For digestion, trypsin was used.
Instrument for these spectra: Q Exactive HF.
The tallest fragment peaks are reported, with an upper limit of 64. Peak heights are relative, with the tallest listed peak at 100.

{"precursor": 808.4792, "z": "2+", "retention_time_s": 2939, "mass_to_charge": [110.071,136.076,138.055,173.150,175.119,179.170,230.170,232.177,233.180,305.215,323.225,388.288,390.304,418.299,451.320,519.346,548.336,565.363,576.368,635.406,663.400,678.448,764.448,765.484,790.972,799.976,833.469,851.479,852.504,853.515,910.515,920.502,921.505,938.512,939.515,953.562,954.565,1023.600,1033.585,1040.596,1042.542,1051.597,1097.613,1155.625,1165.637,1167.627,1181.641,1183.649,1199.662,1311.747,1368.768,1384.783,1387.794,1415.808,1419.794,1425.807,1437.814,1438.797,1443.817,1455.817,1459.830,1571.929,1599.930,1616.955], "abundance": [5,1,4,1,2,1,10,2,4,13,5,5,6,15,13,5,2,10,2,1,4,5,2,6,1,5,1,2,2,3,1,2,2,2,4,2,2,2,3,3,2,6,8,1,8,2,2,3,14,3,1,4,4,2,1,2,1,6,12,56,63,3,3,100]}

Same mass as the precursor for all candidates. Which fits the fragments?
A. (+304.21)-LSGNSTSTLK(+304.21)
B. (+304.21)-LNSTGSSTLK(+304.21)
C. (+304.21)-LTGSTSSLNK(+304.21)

Pick C, (+304.21)-LTGSTSSLNK(+304.21). Matching b and y ions: 4 for A, 3 for B and 17 for C.

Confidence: confident
Peak identities:
ion	m/z
y1	451.32
y2	565.36
y3	678.45
y4	765.48
y5	852.50
y6	953.56
y7	1040.60
y8	1097.61
b1	418.30
b2	519.35
b3	576.37
b4	663.40
b5	764.45
b6	851.48
b7	938.51
b8	1051.60
b9	1165.64
y2-NH3	548.34
y9-NH3	1181.64
b6-H2O	833.47
b7-H2O	920.50
b8-H2O	1033.59
a1	390.30
a4	635.41
a7	910.52
a8	1023.60
cleaved tag	305.22
y6 isotope	954.57